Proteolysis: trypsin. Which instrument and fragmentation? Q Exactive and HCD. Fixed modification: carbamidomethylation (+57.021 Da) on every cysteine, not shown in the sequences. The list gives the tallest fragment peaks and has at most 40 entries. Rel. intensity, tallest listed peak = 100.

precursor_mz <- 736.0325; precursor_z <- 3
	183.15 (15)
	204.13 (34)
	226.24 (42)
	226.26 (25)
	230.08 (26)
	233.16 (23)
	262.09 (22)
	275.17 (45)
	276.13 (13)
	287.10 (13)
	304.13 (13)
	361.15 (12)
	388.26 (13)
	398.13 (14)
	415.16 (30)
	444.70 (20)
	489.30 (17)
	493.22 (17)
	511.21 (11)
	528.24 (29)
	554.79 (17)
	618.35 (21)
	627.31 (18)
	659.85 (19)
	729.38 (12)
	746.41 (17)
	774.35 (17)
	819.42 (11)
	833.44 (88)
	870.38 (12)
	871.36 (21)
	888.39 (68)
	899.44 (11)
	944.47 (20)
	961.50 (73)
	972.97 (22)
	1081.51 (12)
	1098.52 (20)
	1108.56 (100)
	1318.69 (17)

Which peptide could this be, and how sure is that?
DNGQIVM(ox)NPLFQSQETIAGK [0.99]

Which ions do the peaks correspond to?
1108.56 y10, 833.44 y8, 961.50 y9, 888.39 b8, 275.17 y3, 204.13 y2, 415.16 b4, 528.24 b5, 230.08 b2, 262.09 internal M(ox)N, 871.36 b8-NH3, 618.35 y6, 944.47 y9-NH3, 1098.52 b10, 659.85 y12^2, 627.31 b6, 774.35 b7, 489.30 y5, 1318.69 y12, 746.41 y7, 554.79 y10^2, 398.13 b4-NH3, 287.10 b3, 388.26 y4, 276.13 internal FQ, 1081.51 b10-NH3, 361.15 internal VM(ox)N, 870.38 b8-H2O, 729.38 y7-NH3, 511.21 b5-NH3

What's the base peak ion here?
The signal at m/z 1108.56 is annotated y10: the last 10 residues (FQSQETIAGK), charge 1+.

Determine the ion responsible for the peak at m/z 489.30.
The identity of the m/z 489.30 peak is y5: the last 5 residues (TIAGK), charge 1+.